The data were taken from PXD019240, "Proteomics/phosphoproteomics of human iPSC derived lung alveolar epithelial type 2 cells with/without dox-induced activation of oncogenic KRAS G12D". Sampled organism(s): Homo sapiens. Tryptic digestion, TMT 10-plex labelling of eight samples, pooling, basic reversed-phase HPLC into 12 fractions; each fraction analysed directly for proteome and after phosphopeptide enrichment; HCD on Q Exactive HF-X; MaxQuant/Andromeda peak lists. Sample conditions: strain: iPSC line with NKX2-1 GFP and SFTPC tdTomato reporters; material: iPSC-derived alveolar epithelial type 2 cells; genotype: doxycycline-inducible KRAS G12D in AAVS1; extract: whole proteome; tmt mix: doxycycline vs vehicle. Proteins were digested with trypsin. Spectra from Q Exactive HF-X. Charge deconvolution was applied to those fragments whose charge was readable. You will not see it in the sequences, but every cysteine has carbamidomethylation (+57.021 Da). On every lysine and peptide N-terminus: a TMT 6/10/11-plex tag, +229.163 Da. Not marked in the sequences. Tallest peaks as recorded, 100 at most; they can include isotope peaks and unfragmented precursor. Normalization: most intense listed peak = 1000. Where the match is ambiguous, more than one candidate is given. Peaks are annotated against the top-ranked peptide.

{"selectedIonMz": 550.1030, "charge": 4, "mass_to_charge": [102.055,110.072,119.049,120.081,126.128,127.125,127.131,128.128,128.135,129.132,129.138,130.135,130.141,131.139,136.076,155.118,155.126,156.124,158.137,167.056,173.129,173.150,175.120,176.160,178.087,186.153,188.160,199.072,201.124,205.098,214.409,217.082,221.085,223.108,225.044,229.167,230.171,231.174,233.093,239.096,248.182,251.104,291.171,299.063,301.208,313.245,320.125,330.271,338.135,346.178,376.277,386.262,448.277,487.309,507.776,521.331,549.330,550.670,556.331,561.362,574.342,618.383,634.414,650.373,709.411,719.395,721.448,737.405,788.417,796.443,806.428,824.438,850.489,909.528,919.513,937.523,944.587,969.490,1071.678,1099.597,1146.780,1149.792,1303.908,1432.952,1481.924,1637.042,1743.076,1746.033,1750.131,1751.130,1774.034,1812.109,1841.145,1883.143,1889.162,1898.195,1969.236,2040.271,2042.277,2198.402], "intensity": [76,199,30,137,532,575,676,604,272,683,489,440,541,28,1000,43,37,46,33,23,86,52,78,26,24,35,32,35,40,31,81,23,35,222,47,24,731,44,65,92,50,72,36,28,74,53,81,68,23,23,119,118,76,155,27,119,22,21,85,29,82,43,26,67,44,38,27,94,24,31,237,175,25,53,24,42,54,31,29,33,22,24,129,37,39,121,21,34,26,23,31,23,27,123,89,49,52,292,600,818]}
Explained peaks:
102.055 imm(E)
120.081 imm(F)
126.128 tag reporter
127.125 tag reporter
127.131 tag reporter
128.128 tag reporter
128.135 tag reporter
129.132 tag reporter
129.138 tag reporter
130.135 tag reporter
130.141 tag reporter
131.139 tag reporter
230.171 tag ion
231.174 tag ion iso1
301.208 b1+
376.277 y1+
448.277 b2+
561.362 b3+
618.383 b4+
1303.908 y6+
1432.952 y7+
1637.042 y9+
1750.131 y10+
1751.130 y10+ iso1
Leading candidate: AFIGFEGVKGKK
Confidence in the match: 90%
Could also be: n/a
Mods: only the fixed ones
Monoisotopic mass: 2196.3806 Da
Precursor mass error: +1.0 ppm
Share of listed intensity explained: 49%
Bond coverage: 7 of 11
Stretches of unproven order: G7-K11